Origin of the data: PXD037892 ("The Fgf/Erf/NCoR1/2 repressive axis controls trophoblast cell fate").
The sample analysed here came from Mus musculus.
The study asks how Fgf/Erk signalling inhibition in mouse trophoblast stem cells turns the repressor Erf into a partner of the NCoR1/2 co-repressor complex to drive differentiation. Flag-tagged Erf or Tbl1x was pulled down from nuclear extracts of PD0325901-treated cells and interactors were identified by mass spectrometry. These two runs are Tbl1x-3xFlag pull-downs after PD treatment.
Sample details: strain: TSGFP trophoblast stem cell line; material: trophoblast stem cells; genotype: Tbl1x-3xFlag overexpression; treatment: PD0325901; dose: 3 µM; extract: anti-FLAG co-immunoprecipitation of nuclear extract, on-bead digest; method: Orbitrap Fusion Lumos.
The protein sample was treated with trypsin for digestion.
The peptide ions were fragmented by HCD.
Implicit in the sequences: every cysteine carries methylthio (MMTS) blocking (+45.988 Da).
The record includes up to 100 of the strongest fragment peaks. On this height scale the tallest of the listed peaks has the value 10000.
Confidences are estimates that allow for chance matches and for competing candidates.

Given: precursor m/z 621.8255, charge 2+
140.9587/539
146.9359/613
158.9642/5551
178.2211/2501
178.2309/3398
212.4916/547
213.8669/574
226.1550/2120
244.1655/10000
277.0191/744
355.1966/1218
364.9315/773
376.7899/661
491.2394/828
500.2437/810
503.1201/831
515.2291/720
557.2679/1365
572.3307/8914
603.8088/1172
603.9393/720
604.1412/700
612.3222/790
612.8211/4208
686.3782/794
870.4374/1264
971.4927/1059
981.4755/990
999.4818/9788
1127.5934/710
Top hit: VREGDGQKEPK 90%
PTMs: none
Elemental formula: C51H87N17O19
Error: +0.0 ppm
Intensity explained: 53%
Taxon: Mus musculus
Residues whose order the peaks leave open: V1-D5, G6-K8, P10-K11
Assigned peaks:
y2-H2O: 226.1550
y2: 244.1655
y3-H2O: 355.1966
b9-H2O²⁺: 491.2394
b9²⁺: 500.2437
b5: 557.2679
prec-H2O²⁺: 612.8211
y6: 686.3782
b8: 870.4374
a9: 971.4927
b9-H2O: 981.4755
b9: 999.4818